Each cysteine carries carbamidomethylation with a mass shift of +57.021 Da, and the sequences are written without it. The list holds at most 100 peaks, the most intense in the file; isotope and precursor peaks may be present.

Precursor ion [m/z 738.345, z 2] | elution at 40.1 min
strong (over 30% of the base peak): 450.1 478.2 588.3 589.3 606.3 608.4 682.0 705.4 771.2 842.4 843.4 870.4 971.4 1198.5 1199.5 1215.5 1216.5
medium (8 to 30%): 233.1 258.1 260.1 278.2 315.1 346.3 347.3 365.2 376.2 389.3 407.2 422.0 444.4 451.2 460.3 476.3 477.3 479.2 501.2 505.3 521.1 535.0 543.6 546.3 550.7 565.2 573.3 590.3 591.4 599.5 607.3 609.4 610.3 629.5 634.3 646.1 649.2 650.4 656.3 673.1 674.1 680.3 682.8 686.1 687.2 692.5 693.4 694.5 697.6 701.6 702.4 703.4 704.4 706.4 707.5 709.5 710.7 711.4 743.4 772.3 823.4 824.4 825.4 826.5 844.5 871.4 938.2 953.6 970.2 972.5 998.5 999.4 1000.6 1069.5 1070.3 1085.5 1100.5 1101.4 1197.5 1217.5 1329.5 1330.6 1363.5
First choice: IFDEEHVQAEMK (high)
Molecular formula: C64H98N16O22S
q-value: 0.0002
Protein: Cytochrome c oxidase subunit IV (TCDM_05015, V5BF65)
Observed mass: 1474.675 Da
Order not fixed by the main ion series: none
What each peak is: a2+ 233.1; y2-H2O+ 260.1; y2+ 278.2; b3+ 376.2; y3+ 407.2; y4+ 478.2; y4+ iso1 479.2; b4+ 505.3; y9++ 550.7; y5-H2O+ 588.3; y5-NH3+ 589.3; y5-NH3+ iso1 590.3; y5+ 606.3; y5+ iso1 607.3; y10++ 608.4; b5+ 634.3; y11++ 682.0; y6+ 705.4; y6+ iso1 706.4; b6+ 771.2; b6+ iso1 772.3; y7+ 842.4; y7+ iso1 843.4; b7+ 870.4; b7+ iso1 871.4; y8+ 971.4; y8+ iso1 972.5; b8+ 998.5; b8+ iso1 999.4; b9+ 1069.5; b9+ iso1 1070.3; y9+ 1100.5; y9+ iso1 1101.4; y10-H2O+ 1197.5; b10+ 1198.5; b10+ iso1 1199.5; y10+ 1215.5; y10+ iso1 1216.5; b11+ 1329.5; b11+ iso1 1330.6

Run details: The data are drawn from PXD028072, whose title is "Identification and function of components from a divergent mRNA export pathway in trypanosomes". Organism: Trypanosoma cruzi Dm28c. Conditions of this sample: strain: Dm28c; genotype: wild type. Enzyme used for proteolysis: trypsin. Mass spectrometer used: LTQ Orbitrap XL ETD. MS2 resolution: low (0.5 m/z tolerance).